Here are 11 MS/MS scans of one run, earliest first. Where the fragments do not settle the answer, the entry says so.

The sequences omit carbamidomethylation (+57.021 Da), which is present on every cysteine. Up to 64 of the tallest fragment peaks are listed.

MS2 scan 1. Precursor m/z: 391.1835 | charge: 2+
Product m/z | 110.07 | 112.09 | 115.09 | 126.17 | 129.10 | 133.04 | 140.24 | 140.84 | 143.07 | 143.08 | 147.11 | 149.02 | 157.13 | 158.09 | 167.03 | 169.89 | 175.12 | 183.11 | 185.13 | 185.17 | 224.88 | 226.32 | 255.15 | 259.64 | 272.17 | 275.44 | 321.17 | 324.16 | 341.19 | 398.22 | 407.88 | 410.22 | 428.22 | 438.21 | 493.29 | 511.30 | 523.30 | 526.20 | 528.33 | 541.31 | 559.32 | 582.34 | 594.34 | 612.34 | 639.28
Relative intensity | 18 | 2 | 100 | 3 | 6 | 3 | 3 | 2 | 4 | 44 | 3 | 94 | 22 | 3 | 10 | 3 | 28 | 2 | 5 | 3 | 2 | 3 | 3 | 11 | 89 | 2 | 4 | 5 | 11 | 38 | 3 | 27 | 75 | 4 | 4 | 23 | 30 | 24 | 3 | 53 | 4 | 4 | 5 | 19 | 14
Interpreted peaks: 175.12 is y1 +R, 272.17 is y2 +P, 526.20 is y4 +SS(+79.97), 639.28 is y5 +L, 143.08 is b2 +AA, 158.09 is y1-NH3, 255.15 is y2-NH3, 341.19 is y3-H3PO4, 428.22 is y4-H3PO4, 541.31 is y5-H3PO4, 612.34 is y6-H3PO4, 115.09 is a2, 157.13 is int. AL-CO, 185.13 is int. AL, 112.09 is immonium R-NH3
Putative IDs:
- AALSS(+79.97)PR - good

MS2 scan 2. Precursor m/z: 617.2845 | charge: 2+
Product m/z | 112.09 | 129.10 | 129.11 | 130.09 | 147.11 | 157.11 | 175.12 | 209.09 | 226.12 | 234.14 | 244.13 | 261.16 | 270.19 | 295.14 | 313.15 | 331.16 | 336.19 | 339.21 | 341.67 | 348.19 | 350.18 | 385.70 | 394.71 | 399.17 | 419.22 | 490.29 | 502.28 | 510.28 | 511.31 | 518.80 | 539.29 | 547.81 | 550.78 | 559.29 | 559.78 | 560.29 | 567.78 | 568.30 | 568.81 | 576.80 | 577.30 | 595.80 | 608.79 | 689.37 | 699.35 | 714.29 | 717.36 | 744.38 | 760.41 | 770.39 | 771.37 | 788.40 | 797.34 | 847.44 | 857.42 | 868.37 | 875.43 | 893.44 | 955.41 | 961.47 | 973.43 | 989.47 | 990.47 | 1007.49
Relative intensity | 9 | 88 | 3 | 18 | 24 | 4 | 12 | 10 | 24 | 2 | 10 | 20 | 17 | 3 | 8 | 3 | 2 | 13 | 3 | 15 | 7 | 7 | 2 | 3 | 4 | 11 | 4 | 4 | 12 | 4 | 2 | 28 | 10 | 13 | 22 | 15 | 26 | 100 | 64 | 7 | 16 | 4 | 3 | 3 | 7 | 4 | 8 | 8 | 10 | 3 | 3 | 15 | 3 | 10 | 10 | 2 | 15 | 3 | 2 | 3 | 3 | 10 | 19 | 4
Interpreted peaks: 147.11 is y1 +K, 261.16 is y2 +N, 348.19 is y3 +S, 419.22 is y4 +A, 270.19 is b2 +RL, 714.29 is b5 +S(+79.97)YN, 129.10 is y1-H2O, 130.09 is y1-NH3, 244.13 is y2-NH3, 331.16 is y3-NH3, 339.21 is b3-H3PO4, 502.28 is b4-H3PO4, 717.36 is b6-H3PO4, 399.17 is b6-H2O(2+), 788.40 is b7-H3PO4, 868.37 is b7-H2O, 394.71 is b7-H3PO4(2+), 875.43 is b8-H3PO4, 955.41 is b8-H2O, 989.47 is b9-H3PO4, 129.11 is a1, 568.30 is precursor-H3PO4(2+), 112.09 is immonium R-NH3
Putative IDs:
- RLS(+79.97)YNTASNK - firm

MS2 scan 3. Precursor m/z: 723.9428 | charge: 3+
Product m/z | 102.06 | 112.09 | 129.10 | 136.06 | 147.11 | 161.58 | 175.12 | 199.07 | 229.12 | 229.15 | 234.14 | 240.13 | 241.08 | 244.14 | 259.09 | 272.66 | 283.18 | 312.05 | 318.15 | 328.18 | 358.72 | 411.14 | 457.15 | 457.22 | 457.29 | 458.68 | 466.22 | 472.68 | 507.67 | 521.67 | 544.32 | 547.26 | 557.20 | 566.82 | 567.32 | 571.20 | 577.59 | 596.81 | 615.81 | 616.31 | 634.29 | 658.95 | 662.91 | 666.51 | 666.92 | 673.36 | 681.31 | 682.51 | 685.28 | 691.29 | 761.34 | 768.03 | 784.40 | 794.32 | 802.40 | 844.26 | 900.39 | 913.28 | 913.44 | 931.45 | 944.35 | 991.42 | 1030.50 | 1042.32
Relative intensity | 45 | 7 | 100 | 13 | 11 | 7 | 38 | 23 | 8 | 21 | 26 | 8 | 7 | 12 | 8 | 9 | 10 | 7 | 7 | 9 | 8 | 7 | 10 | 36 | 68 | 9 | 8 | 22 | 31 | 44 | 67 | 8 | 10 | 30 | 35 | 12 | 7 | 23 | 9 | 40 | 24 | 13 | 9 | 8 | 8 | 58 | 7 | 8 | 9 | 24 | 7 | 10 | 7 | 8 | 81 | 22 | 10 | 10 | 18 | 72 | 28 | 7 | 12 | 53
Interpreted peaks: 175.12 is y1 +R, 457.29 is y4 +PGK, 229.15 is y4(2+), 544.32 is y5 +S, 272.66 is y5(2+), 673.36 is y6 +E, 802.40 is y7 +E, 931.45 is y8 +E, 466.22 is y8(2+), 1030.50 is y9 +V, 244.14 is b2 +SR, 411.14 is b3 +S(+79.97), 844.26 is b7, 328.18 is y6-H2O(2+), 784.40 is y7-H2O, 913.44 is y8-H2O, 457.22 is y8-H2O(2+), 913.28 is b8-H3PO4, 457.15 is b8-H3PO4(2+), 1042.32 is b9-H3PO4, 521.67 is b9-H3PO4(2+), 571.20 is b10-H3PO4(2+), 691.29 is precursor-H3PO4(3+), 229.12 is int. EV, 241.08 is int. EE-H2O, 259.09 is int. EE, 283.18 is int. PGK, 102.06 is immonium E, 112.09 is immonium R-NH3
Putative IDs:
- SRS(+79.97)TCGDS(+79.97)EVEEESPGKR - tentative
- SRST(+79.97)CGDS(+79.97)EVEEESPGKR - speculative
- S(+79.97)RSTCGDS(+79.97)EVEEESPGKR - speculative
Localization is not certain.

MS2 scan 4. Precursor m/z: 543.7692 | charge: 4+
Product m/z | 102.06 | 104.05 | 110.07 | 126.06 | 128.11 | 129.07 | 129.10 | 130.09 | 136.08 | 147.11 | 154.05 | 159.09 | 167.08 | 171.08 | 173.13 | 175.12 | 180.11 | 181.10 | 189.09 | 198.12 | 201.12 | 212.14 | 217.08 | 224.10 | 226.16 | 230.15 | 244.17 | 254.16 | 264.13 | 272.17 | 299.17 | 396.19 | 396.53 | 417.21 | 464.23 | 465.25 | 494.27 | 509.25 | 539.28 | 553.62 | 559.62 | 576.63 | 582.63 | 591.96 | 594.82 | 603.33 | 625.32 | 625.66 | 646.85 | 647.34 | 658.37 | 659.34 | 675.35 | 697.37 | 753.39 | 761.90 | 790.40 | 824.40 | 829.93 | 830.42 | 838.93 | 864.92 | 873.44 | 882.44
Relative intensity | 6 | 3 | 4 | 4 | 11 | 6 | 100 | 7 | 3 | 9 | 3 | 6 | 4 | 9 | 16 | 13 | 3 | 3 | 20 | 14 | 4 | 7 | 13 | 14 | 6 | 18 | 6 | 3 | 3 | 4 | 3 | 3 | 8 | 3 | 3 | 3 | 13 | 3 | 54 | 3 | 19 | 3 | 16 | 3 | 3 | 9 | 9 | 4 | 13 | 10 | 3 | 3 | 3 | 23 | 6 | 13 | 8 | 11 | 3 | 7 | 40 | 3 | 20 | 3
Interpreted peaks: 175.12 is y1 +R, 509.25 is y5, 824.40 is y8 +PFA, 539.28 is y10(2+) +PR, 603.33 is y11(2+) +K, 646.85 is y12(2+) +S, 697.37 is y13(2+) +T, 465.25 is y13(3+), 761.90 is y14(2+) +E, 790.40 is y15(2+) +G, 838.93 is y16(2+) +P, 559.62 is y16(3+), 201.12 is b2 +VT, 594.82 is y11-NH3(2+), 753.39 is y14-NH3(2+), 829.93 is y16-H2O(2+), 830.42 is y16-NH3(2+), 873.44 is y17-H3PO4(2+), 173.13 is a2, 129.07 is int. AG, 171.08 is int. TS-H2O, 189.09 is int. TS, 212.14 is int. TK-H2O, 226.16 is int. KP, 230.15 is int. TK, 254.16 is int. PR, 102.06 is immonium E, 136.08 is immonium Y
Putative IDs:
- VTKS(+79.97)PGETSKPRPFAGGGYR - firm

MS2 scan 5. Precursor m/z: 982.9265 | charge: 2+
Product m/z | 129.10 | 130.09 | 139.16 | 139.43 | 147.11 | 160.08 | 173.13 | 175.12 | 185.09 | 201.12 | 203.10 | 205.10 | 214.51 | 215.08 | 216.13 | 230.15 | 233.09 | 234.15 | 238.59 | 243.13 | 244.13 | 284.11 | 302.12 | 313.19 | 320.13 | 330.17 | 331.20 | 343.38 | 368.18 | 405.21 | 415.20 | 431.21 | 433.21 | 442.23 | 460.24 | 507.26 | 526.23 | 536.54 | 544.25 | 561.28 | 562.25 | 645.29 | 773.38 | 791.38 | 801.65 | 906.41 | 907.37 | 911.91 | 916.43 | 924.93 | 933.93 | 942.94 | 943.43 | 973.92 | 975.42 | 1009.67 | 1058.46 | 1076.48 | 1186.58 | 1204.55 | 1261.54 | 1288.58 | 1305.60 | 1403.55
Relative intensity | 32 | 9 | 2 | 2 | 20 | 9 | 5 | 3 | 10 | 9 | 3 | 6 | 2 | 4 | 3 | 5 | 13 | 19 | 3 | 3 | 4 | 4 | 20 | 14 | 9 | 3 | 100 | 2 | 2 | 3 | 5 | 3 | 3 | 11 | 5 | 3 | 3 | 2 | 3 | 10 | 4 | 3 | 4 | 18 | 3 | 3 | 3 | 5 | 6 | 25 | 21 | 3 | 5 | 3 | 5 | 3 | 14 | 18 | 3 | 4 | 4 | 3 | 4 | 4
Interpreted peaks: 147.11 is y1 +K, 234.15 is y2 +S, 331.20 is y3 +P, 460.24 is y4 +E, 561.28 is y5 +T, 791.38 is y7 +TE, 906.41 is y8 +D, 233.09 is b2 +MT, 320.13 is b3 +S, 433.21 is b4 +L, 562.25 is b5 +E, 129.10 is y1-H2O, 130.09 is y1-NH3, 216.13 is y2-H2O, 313.19 is y3-H2O, 442.23 is y4-H2O, 975.42 is y9-H3PO4, 1305.60 is y12-H3PO4, 215.08 is b2-H2O, 302.12 is b3-H2O, 415.20 is b4-H2O, 645.29 is b6-H2O, 773.38 is b7-H2O, 1076.48 is b10-H3PO4, 205.10 is a2, 405.21 is a4, 933.93 is precursor-H3PO4(2+), 973.92 is precursor-H2O(2+), 173.13 is int. SL-CO, 185.09 is int. PS, 201.12 is int. SL, 230.15 is int. TK, 243.13 is int. LE, 330.17 is int. SLE, 431.21 is int. TSLE
Putative IDs:
- MTSLETKTS(+79.97)DTETEPSK - fair
- MTSLETKT(+79.97)SDTETEPSK - speculative
- MTSLET(+79.97)KTSDTETEPSK - speculative
Localization is not certain.

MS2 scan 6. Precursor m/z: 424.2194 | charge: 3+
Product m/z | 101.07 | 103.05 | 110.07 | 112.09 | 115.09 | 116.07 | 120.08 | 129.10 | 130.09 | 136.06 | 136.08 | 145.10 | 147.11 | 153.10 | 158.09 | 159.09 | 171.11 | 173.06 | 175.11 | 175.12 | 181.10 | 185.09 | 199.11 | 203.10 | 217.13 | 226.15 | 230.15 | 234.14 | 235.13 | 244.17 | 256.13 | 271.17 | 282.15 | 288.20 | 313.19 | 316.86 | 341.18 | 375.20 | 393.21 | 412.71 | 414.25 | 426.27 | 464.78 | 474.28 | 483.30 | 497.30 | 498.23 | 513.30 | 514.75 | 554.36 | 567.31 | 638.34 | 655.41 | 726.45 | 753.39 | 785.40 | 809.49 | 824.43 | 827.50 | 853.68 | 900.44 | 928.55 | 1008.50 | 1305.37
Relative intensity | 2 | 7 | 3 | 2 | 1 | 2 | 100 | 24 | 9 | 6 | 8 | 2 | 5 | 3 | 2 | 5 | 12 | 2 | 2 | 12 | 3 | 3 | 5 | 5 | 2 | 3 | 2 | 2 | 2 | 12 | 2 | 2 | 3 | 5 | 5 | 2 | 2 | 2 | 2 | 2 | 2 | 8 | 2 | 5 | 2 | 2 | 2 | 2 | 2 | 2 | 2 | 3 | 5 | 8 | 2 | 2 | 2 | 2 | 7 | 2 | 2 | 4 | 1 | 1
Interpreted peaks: 147.11 is y1 +K, 244.17 is y2 +P, 753.39 is y6, 824.43 is y7 +A, 412.71 is y7(2+), 129.10 is y1-H2O, 130.09 is y1-NH3, 226.15 is y2-H2O, 313.19 is y3-H3PO4, 426.27 is y4-H3PO4, 554.36 is y5-H3PO4, 655.41 is y6-H3PO4, 726.45 is y7-H3PO4, 827.50 is y8-H3PO4, 414.25 is y8-H3PO4(2+), 928.55 is y9-H3PO4, 1008.50 is y9-H2O, 464.78 is y9-H3PO4(2+), 513.30 is y10-H3PO4(2+), 217.13 is a2, 171.11 is int. PT-CO, 175.11 is int. TT-CO, 181.10 is int. PT-H2O, 185.09 is int. TT-H2O, 199.11 is int. PT, 203.10 is int. TT, 230.15 is int. TK, 120.08 is immonium F
Putative IDs:
- FPTTATKIS(+79.97)PK - firm

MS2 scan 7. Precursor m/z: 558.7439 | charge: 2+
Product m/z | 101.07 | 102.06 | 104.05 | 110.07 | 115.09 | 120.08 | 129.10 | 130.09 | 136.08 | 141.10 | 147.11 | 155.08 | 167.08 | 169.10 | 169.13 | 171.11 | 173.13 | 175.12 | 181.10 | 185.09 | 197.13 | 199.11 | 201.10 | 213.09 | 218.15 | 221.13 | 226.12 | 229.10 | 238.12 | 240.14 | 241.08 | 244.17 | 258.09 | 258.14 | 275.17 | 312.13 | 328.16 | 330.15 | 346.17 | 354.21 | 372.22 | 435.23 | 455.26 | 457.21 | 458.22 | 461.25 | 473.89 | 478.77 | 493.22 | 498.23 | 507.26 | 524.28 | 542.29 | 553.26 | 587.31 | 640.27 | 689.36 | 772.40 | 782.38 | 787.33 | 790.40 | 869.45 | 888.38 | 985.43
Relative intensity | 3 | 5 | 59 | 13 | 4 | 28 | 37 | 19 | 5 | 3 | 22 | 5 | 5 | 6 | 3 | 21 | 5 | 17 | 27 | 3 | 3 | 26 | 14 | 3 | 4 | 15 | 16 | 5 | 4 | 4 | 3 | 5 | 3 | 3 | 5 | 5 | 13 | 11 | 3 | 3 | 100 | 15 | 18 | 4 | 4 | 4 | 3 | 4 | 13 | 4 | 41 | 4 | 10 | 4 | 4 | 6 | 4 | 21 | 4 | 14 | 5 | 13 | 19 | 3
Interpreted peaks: 147.11 is y1 +K, 218.15 is y2 +A, 275.17 is y3 +G, 372.22 is y4 +P, 640.27 is y6 +ST(+79.97), 787.33 is y7 +F, 888.38 is y8 +T, 985.43 is y9 +P, 493.22 is y9(2+), 229.10 is b2 +MP, 330.15 is b3 +T, 129.10 is y1-H2O, 130.09 is y1-NH3, 258.14 is y3-NH3, 354.21 is y4-H2O, 455.26 is y5-H3PO4, 542.29 is y6-H3PO4, 689.36 is y7-H3PO4, 790.40 is y8-H3PO4, 312.13 is b3-H2O, 201.10 is a2, 155.08 is int. PG, 171.11 is int. PT-CO, 181.10 is int. PT-H2O, 199.11 is int. PT, 226.12 is int. PGA, 328.16 is int. PTF-H2O, 346.17 is int. PTF, 104.05 is immonium M, 120.08 is immonium F
Putative IDs:
- MPTFST(+79.97)PGAK - good
- MPTFS(+79.97)TPGAK - speculative
Localization is not certain.

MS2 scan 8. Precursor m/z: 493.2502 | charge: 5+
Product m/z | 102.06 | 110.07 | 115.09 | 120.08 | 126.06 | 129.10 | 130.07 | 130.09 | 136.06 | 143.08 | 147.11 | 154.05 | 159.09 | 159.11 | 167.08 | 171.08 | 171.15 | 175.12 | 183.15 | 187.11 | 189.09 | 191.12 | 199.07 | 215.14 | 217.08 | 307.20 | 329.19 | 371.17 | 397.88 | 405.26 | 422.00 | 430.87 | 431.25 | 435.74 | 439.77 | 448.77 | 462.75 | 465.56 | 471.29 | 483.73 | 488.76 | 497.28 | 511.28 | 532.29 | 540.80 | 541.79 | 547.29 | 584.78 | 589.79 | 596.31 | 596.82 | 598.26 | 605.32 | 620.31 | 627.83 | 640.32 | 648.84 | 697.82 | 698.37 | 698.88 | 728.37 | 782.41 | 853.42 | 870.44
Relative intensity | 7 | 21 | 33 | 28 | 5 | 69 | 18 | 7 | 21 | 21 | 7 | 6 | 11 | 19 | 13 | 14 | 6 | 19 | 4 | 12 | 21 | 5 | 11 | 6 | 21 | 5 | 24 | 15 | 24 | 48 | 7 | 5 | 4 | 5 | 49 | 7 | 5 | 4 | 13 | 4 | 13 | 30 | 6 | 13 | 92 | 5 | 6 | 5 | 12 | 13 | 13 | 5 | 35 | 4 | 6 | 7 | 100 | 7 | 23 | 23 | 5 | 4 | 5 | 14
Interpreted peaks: 175.12 is y1 +R, 329.19 is y3 +PG, 307.20 is y5(2+) +KR, 405.26 is y7(2+) +PV, 488.76 is y8(2+) +S(+79.97), 589.79 is y10(2+) +SD, 697.82 is y12(2+) +SE, 465.56 is y12(3+), 143.08 is b2 +AA, 870.44 is b8, 439.77 is y8-H3PO4(2+), 497.28 is y9-H3PO4(2+), 540.80 is y10-H3PO4(2+), 605.32 is y11-H3PO4(2+), 648.84 is y12-H3PO4(2+), 698.37 is y13-H3PO4(2+), 853.42 is b8-NH3, 115.09 is a2, 159.11 is int. VS-CO, 187.11 is int. VS, 189.09 is int. SE-CO, 199.07 is int. SE-H2O, 217.08 is int. SE, 102.06 is immonium E, 159.09 is immonium W
Putative IDs:
- AALKEWNGVVSESDS(+79.97)PVKRPGR - firm

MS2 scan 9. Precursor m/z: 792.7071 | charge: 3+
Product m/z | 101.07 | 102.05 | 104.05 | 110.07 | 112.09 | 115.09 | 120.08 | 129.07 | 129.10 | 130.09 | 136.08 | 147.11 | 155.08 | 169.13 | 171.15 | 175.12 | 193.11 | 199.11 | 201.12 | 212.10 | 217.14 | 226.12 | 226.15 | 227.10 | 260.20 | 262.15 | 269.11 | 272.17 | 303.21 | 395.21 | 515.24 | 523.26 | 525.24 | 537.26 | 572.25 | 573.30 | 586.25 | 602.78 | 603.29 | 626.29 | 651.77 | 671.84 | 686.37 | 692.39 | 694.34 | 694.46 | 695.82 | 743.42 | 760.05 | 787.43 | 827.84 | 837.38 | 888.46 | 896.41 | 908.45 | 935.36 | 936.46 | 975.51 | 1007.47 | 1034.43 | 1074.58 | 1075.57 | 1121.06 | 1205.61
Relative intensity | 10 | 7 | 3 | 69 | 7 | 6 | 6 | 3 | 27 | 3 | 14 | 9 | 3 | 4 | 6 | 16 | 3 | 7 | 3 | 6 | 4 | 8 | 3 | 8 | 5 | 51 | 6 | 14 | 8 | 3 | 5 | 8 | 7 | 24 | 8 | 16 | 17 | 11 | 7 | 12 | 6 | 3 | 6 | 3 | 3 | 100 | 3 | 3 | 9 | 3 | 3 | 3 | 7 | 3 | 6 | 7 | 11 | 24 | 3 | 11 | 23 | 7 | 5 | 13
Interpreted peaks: 175.12 is y1 +R, 262.15 is y2 +S, 573.30 is y5 +PVD, 686.37 is y6 +L, 787.43 is y7 +T, 888.46 is y8 +T, 975.51 is y9 +S, 1074.58 is y10 +V, 1205.61 is y11 +M, 671.84 is y12(2+) +H, 935.36 is b8, 1034.43 is b9 +V, 586.25 is b10(2+) +H, 651.77 is b11(2+) +M, 525.24 is b5-H2O, 626.29 is b6-H3PO4, 837.38 is b8-H3PO4, 936.46 is b9-H3PO4, 537.26 is b10-H3PO4(2+), 602.78 is b11-H3PO4(2+), 695.82 is b13-H3PO4(2+), 760.05 is precursor-H3PO4(3+), 212.10 is int. PN, 269.11 is int. HM, 101.07 is immonium Q, 104.05 is immonium M, 110.07 is immonium H, 112.09 is immonium R-NH3
Putative IDs:
- (-17.03)-QRSTST(+79.97)PNVHMVSTTLPVDSR - tentative
- (-17.03)-QRSTS(+79.97)TPNVHMVSTTLPVDSR - speculative
- (-17.03)-QRS(+79.97)TSTPNVHMVSTTLPVDSR - speculative
- (-17.03)-QRST(+79.97)STPNVHMVSTTLPVDSR - speculative
Localization is not certain.

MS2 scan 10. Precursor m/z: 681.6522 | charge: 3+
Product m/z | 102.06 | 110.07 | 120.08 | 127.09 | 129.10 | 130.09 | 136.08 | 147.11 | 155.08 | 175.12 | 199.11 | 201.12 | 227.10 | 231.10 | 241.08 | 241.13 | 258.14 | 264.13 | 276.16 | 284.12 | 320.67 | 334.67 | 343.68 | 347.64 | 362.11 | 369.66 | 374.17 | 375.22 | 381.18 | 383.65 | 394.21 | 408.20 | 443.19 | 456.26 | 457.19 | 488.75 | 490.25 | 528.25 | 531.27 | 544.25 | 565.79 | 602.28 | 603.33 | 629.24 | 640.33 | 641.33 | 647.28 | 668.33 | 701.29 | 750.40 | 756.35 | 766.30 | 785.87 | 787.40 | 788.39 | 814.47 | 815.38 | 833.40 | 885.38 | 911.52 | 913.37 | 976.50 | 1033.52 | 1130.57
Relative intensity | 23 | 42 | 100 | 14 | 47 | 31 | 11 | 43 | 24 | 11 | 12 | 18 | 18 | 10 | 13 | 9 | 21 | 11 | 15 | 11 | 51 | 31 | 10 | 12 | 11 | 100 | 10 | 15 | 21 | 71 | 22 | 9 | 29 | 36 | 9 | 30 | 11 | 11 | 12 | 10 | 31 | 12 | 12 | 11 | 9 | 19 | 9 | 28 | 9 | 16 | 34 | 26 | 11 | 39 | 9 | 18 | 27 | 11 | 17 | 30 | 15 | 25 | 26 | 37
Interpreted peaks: 147.11 is y1 +K, 276.16 is y2 +E, 375.22 is y3 +V, 490.25 is y4 +D, 603.33 is y5 +L, 750.40 is y6 +F, 976.50 is y8 +PE, 488.75 is y8(2+), 1033.52 is y9 +G, 1130.57 is y10 +P, 565.79 is y10(2+), 629.24 is b5, 766.30 is b6 +H, 383.65 is b6(2+), 913.37 is b7 +F, 457.19 is b7(2+), 647.28 is b11(2+), 129.10 is y1-H2O, 130.09 is y1-NH3, 258.14 is y2-H2O, 241.13 is b2-NH3, 531.27 is b5-H3PO4, 668.33 is b6-H3PO4, 334.67 is b6-H3PO4(2+), 408.20 is b7-H3PO4(2+), 785.87 is b14-H3PO4(2+), 885.38 is a7, 127.09 is int. PG-CO, 155.08 is int. PG, 199.11 is int. PE-CO, 227.10 is int. PE, 284.12 is int. GPE, 374.17 is int. PEF, 381.18 is int. PGPE, 528.25 is int. PGPEF, 602.28 is int. PEFLD, 641.33 is int. PGPEFL, 102.06 is immonium E, 110.07 is immonium H, 120.08 is immonium F
Putative IDs:
- TRS(+79.97)FGHFPGPEFLDVEK - good
- T(+79.97)RSFGHFPGPEFLDVEK - speculative
Localization is not certain.

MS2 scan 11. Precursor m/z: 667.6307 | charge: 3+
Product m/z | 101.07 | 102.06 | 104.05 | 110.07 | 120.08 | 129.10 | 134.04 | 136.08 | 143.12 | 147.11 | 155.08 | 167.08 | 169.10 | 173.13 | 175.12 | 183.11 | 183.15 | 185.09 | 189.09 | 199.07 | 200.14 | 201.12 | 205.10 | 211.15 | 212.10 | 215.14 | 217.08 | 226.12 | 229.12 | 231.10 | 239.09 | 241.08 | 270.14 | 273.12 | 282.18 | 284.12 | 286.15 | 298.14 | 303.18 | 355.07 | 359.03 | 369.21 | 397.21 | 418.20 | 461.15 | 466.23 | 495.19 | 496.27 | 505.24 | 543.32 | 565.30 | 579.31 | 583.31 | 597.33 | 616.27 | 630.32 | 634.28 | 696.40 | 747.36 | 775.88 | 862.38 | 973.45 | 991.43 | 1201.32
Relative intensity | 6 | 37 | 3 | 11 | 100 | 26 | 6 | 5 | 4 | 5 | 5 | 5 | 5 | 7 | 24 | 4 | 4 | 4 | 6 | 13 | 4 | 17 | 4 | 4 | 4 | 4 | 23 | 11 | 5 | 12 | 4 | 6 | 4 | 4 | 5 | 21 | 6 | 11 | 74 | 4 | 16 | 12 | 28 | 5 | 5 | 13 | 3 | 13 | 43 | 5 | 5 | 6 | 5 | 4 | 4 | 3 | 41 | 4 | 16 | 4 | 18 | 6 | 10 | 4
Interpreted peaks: 175.12 is y1 +R, 303.18 is y2 +Q, 418.20 is y3 +D, 505.24 is y4 +S, 634.28 is y5 +E, 747.36 is y6 +L, 862.38 is y7 +D, 991.43 is y8 +E, 495.19 is b4, 286.15 is y2-NH3, 616.27 is y5-H2O, 284.12 is b3-H3PO4, 397.21 is b4-H3PO4, 496.27 is b5-H3PO4, 583.31 is b6-H3PO4, 696.40 is b7-H3PO4, 173.13 is int. SL-CO, 183.11 is int. SL-H2O, 189.09 is int. SE-CO, 199.07 is int. SE-H2O, 201.12 is int. SL, 217.08 is int. SE, 229.12 is int. DL, 461.15 is int. SEED, 101.07 is immonium Q, 102.06 is immonium E
Putative IDs:
- VDS(+79.97)LVSLSEEDLESDQR - good

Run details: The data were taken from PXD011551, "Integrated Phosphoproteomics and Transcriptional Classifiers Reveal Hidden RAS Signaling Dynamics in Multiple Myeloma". Species: Homo sapiens. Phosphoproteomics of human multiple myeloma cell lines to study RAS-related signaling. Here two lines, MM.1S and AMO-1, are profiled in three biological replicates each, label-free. Conditions of this sample: health: multiple myeloma; strain: AMO-1; extract: phosphopeptide enrichment (Fe3+-IMAC). The proteins underwent trypsin digestion. Instrument used: Q Exactive Plus. Fragmentation used: HCD.